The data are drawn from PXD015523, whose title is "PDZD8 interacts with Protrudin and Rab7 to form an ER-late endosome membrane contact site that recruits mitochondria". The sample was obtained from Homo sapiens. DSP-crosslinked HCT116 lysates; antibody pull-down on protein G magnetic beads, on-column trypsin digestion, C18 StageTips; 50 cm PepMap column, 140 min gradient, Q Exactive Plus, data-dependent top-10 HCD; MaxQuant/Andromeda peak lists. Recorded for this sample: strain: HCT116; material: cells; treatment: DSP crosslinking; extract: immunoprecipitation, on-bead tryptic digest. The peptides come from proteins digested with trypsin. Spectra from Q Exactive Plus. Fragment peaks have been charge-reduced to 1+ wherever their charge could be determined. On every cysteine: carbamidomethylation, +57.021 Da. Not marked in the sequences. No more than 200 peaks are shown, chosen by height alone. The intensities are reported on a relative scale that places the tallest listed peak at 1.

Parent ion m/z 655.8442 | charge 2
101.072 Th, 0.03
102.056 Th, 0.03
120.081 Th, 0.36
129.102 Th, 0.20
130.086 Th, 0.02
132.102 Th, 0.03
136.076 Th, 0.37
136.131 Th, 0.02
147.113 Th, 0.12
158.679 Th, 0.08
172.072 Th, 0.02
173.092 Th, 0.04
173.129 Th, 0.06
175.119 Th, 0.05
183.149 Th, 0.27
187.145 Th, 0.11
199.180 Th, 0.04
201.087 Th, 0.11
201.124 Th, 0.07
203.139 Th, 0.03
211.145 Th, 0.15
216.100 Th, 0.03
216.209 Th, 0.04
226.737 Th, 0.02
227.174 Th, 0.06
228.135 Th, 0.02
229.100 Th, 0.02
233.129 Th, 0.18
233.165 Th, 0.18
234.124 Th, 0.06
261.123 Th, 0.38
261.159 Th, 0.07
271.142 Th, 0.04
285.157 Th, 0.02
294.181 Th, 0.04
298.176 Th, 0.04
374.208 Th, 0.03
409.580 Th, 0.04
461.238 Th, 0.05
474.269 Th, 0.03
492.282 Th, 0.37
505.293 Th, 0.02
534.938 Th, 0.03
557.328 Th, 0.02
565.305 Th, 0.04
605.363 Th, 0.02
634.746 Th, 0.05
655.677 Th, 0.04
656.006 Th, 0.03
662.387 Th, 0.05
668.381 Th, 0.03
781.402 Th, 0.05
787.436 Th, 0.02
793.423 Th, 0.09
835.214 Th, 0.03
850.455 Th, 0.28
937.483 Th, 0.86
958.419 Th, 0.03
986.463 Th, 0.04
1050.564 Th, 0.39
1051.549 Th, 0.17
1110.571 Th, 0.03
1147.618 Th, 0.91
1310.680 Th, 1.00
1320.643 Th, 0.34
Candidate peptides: {"YPLSGMGLPTFK": "99%"}
Modified residues: none
Chemical formula: C62H95N13O16S
Precursor error: -0.2 ppm
Intensity explained: 75%
Bonds covered: 10 of 11
From protein: Alkyldihydroxyacetonephosphate synthase, peroxisomal (AGPS, O00116)
Organism: Homo sapiens
Neutral mass: 1309.674 Da
Order not shown by the fragments: P9-T10
Annotated peaks: prec 1310.680; y11 1147.618; y9 937.483; y10 1050.564; b2 261.123; y4 492.282; imm Y 136.076; imm F 120.081; y8 850.455; int(PL-CO) 183.149; y1-H2O 129.102; a2 233.129; int(PL) 211.145; y1 147.113; y7 793.423; int(LS) 201.124; int(LS-CO) 173.129; y6 662.387; b4 461.238; y2 294.181; y11-H2O(2+) 565.305; int(PLS) 298.176; y4-H2O 474.269; b3 374.208; y5 605.363; y1-NH3 130.086